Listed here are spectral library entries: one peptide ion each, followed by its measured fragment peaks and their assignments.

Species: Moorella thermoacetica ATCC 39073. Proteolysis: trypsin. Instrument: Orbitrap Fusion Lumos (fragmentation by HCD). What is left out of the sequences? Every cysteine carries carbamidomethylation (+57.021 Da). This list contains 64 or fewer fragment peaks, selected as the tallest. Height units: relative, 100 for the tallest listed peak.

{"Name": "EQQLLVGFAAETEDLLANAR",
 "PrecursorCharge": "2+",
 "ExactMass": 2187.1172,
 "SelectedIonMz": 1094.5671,
 "peakList": [[1477.73, 100, "y_14"], [368.16, 66, "b_3-H2O"], [1576.80, 45, "y_15"], [657.41, 35, "y_6"], [1273.64, 33, "y_12"], [1202.61, 26, "y_11"], [240.10, 25, "b_2-H2O"], [386.17, 23, "b_3"], [481.24, 23, "b_4-H2O"], [178.25, 19], [1689.88, 18, "y_16"], [1420.71, 18, "y_13"], [499.25, 17, "b_4"], [1002.52, 16, "y_9"], [258.11, 14, "b_2"], [1131.57, 12, "y_10"], [257.12, 12, "QQ internal"], [772.43, 11, "y_7"], [1556.89, 11], [355.23, 11, "QLL internal"], [1289.72, 11], [1288.72, 10], [242.15, 10, "QL internal"], [175.12, 10, "y_1"], [431.24, 10, "y_4"], [612.34, 10, "b_5"], [353.18, 8], [544.33, 8, "y_5"], [351.13, 8], [594.33, 8, "b_5-H2O"], [1555.90, 7], [1802.99, 7, "y_17"], [360.20, 6, "y_3"], [214.15, 6, "QL-CO internal"], [227.18, 5, "LL internal"], [453.25, 5], [246.16, 5, "y_2"], [243.13, 5], [1460.74, 5], [466.27, 5], [129.07, 5], [424.19, 5], [901.47, 5, "y_8"], [398.20, 4], [454.23, 4], [370.21, 4, "QQL internal"], [436.22, 4], [261.12, 4], [1803.96, 4], [212.10, 4], [1459.72, 4, "y_14-H2O"], [595.32, 4, "b_5-NH3"], [471.26, 4, "a_4"], [598.32, 4], [482.24, 4], [484.28, 4], [711.40, 4, "b_6"], [285.12, 4], [136.08, 4], [164.19, 4], [197.13, 4], [229.12, 4, "DL internal"], [343.17, 3, "y_3-NH3"], [129.10, 3]]}
Assignment confidence: high

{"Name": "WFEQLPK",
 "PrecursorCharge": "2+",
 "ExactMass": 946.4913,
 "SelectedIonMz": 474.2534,
 "peakList": [[244.17, 100, "y_2"], [761.42, 90, "y_6"], [159.09, 89, "immonium W"], [170.06, 88], [614.35, 46, "y_5"], [289.13, 43], [405.18, 35, "FEQ internal"], [288.20, 32], [175.12, 32], [129.10, 28, "y_1-H2O"], [465.74, 27, "parent-NH3(2+)"], [147.11, 27, "y_1"], [120.08, 26, "immonium F"], [849.43, 25], [596.34, 25, "y_5-H2O"], [306.16, 24, "a_2"], [132.08, 20], [317.13, 20], [110.07, 19], [574.23, 19, "b_4-NH3"], [130.07, 18], [178.25, 18], [136.08, 17], [226.16, 16, "y_2-H2O"], [357.25, 16, "y_3"], [234.13, 16], [750.36, 16], [130.09, 14, "y_1-NH3"], [171.11, 14], [748.39, 13], [169.13, 13], [485.31, 11, "y_4"], [518.26, 10, "FEQL internal"], [304.05, 10], [197.13, 9], [199.11, 9], [276.17, 9], [838.45, 9], [187.14, 9], [457.24, 8], [258.11, 8, "EQ internal"], [687.32, 8, "b_5-NH3"], [446.17, 8], [143.12, 8], [635.31, 8], [277.06, 7], [261.14, 7], [215.14, 7], [418.17, 7], [463.20, 7, "b_3"], [260.20, 6], [389.25, 6], [271.18, 6], [277.12, 6, "FE internal"], [160.08, 6], [799.40, 6], [451.74, 6], [556.26, 6], [456.26, 6], [185.17, 6], [262.12, 6], [659.32, 6], [187.09, 5], [345.22, 5]]}
Assignment confidence: high

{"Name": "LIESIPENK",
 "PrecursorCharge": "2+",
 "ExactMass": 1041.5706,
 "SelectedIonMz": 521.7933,
 "peakList": [[487.25, 100, "y_4"], [408.20, 81], [199.18, 74, "a_2"], [816.41, 51, "y_7"], [407.19, 24], [226.12, 21], [261.16, 20, "y_2"], [227.18, 20, "b_2"], [687.37, 17, "y_6"], [798.40, 11, "y_7-H2O"], [340.21, 10], [470.22, 10, "y_4-NH3"], [211.14, 9, "IP internal"], [312.21, 8], [155.08, 8], [341.15, 8, "PEN internal"], [183.15, 8, "IP-CO internal"], [129.10, 7, "y_1-H2O"], [600.33, 6, "y_5"], [339.20, 6], [469.24, 6, "y_4-H2O"], [929.49, 6, "y_8"], [244.13, 6, "y_4(2+)"], [425.24, 5, "b_4-H2O"], [175.12, 5], [311.21, 5], [182.08, 5], [312.16, 5, "IES-H2O internal"], [227.10, 4, "PE internal"], [136.08, 4], [390.19, 4], [269.17, 4], [243.14, 4, "IE internal"], [268.17, 4], [186.12, 4], [342.13, 3], [503.27, 3], [253.12, 3], [359.16, 3], [310.18, 3], [147.11, 3, "y_1"], [215.14, 3, "IE-CO internal"], [443.25, 3, "b_4"], [574.29, 3], [639.36, 3], [292.13, 2], [500.24, 2], [330.17, 2, "IES internal"], [311.14, 2], [356.22, 2, "b_3"], [120.08, 2], [178.25, 2], [752.44, 2], [828.55, 2], [362.19, 2], [310.14, 2], [199.07, 2], [301.06, 2], [299.06, 2], [799.39, 2, "y_7-NH3"], [586.37, 2], [372.19, 2, "y_3-H2O"], [358.22, 2], [452.21, 2]]}
Assignment confidence: high

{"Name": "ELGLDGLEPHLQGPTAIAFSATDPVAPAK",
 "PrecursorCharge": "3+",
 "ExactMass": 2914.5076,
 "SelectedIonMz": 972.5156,
 "peakList": [[582.36, 100, "y_6"], [315.20, 96, "y_3"], [215.14, 53, "a_2"], [386.24, 46, "y_4"], [225.12, 43, "b_2-H2O"], [1174.61, 40, "b_11"], [956.51, 35, "y_10"], [1103.57, 32, "y_11"], [300.16, 32, "b_3"], [197.13, 28, "PV internal"], [798.44, 20, "y_8"], [869.48, 19, "y_9"], [254.15, 17], [178.24, 16], [243.13, 15, "b_2"], [367.23, 15], [890.44, 14], [268.17, 13, "PVA internal"], [1216.60, 12], [802.42, 12], [147.11, 12, "y_1"], [697.39, 11, "y_7"], [1329.68, 11], [143.12, 11], [1284.66, 11, "b_12-H2O"], [120.08, 11, "immonium F"], [476.26, 11, "PHLQ internal"], [567.28, 10, "b_6-H2O"], [762.39, 10], [235.12, 10, "PH internal"], [713.37, 10], [218.15, 9, "y_2"], [915.51, 9], [415.18, 9, "DGLE internal"], [385.25, 9], [1610.81, 9, "b_16-H2O"], [286.14, 9, "GLD internal"], [1127.56, 9], [1060.54, 8], [1287.69, 8, "y_13"], [1045.06, 8, "y_21(2+)"], [789.37, 8], [129.10, 8, "y_1-H2O"], [1613.86, 8, "y_17"], [1145.58, 8], [986.54, 8], [1302.67, 8, "b_12"], [169.10, 8, "AP internal"], [642.31, 8], [395.23, 7, "b_4-H2O"], [175.12, 7], [282.15, 7, "b_3-H2O"], [1157.61, 7, "y_23-NH3(2+)"], [932.49, 7], [1044.54, 7], [169.13, 7, "PV-CO internal"], [698.38, 7, "b_7"], [731.38, 7], [947.46, 7], [297.19, 7, "y_3-H2O"], [786.39, 7], [1198.59, 7], [533.28, 7, "PHLQG internal"], [1252.64, 7]]}
Assignment confidence: high

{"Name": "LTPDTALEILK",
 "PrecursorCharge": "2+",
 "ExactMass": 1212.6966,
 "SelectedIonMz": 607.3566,
 "peakList": [[500.29, 100, "y_9(2+)"], [999.57, 76, "y_9"], [902.52, 56, "y_8"], [787.49, 49, "y_7"], [187.14, 35, "a_2"], [491.29, 30, "y_9-H2O(2+)"], [213.09, 26, "PD internal"], [215.14, 24, "b_2"], [627.30, 23, "PDTALE internal"], [740.38, 19], [686.45, 16, "y_6"], [142.12, 15], [615.41, 15, "y_5"], [185.09, 12, "PD-CO internal"], [147.11, 12, "y_1"], [314.13, 10, "TPD internal"], [260.20, 10, "y_2"], [178.25, 10], [502.33, 9, "y_4"], [373.28, 8, "y_3"], [152.11, 8], [498.26, 8, "PDTAL internal"], [129.10, 7, "y_1-H2O"], [609.29, 6], [385.17, 6, "PDTA internal"], [853.46, 6], [884.51, 6, "y_8-H2O"], [169.13, 6], [550.81, 5, "y_10(2+)"], [130.09, 5, "y_1-NH3"], [136.08, 5], [530.25, 4], [415.22, 4, "TALE internal"], [125.11, 4], [722.37, 4], [470.26, 4], [528.31, 4], [598.36, 3], [367.16, 3], [712.39, 3, "b_7"], [643.33, 3], [356.22, 3, "LEI internal"], [599.30, 3, "b_6"], [480.25, 3], [409.28, 3], [427.25, 3, "ALEI internal"], [175.12, 3], [110.07, 2], [296.20, 2], [395.27, 2], [296.12, 2, "TPD-H2O internal"], [111.06, 2], [243.13, 2, "LE internal"], [835.46, 2], [242.19, 2, "y_2-H2O"], [981.57, 2, "y_9-H2O"], [1110.61, 2], [496.20, 2], [270.11, 2], [1100.62, 2, "y_10"], [197.13, 2, "b_2-H2O"], [641.39, 2], [938.47, 2], [181.10, 2]]}
Assignment confidence: high